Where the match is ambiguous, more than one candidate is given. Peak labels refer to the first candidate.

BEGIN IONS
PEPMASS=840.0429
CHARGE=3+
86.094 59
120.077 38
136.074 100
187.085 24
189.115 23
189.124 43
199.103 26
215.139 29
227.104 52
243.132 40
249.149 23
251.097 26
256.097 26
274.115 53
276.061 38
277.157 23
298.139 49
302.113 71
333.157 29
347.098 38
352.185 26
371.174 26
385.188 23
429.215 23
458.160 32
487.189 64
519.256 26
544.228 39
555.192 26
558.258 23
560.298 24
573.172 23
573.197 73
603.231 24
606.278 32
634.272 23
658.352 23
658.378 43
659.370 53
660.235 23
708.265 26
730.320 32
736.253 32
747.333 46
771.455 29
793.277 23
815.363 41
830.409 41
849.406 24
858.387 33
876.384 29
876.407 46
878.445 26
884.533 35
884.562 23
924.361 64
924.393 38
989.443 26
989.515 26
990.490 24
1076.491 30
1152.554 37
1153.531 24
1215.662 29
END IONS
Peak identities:
- 189.124: y2 +GL
- 352.185: y3 +Y
- 924.361: y8
- 302.113: b2 +DW
- 487.189: b4 +QG
- 634.272: b5 +F
- 747.333: b6 +L
- 876.384: b7 +E
- 1152.554: b9 +LY
- 730.320: b6-17
- 858.387: b7-18
- 274.115: a2
- 298.139: internal-PEA
- 347.098: internal-AC[Carbamidomethyl]D
- 519.256: internal-YLQN
- 573.197: internal-PEAC[Carbamidomethyl]D
- 736.253: internal-PEAC[Carbamidomethyl]DY
- 86.094: immonium L/I
- 120.077: immonium F
- 136.074: immonium Y
Peptide call: DWQGFLELYLQNSPEAC[Carbamidomethyl]DYGL (0.90)
Mods: carbamidomethylation on C17 | Calculated mass: 2517.1158 Da | Intensity explained: 42% | Backbone bonds with an ion: 9 of 20 | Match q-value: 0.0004 | Source protein: Glutathione S-transferase omega-1 (GSTO1, P78417) | Precursor neutral mass: 2517.107 Da | Order not shown by the fragments: D1-W2, Q3-G4, L8-Y9, L10-S13, P14-D18, G20-L21

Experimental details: Source species: Homo sapiens. Deep one-shot shotgun proteome profiling of an adult human dermal fibroblast cell line using a two-meter monolithic silica C18 capillary column without prefractionation. Triplicate measurements were merged to build a customised protein database for a project on iPS cells. Protease for the digest: trypsin. Which instrument? TripleTOF 5600.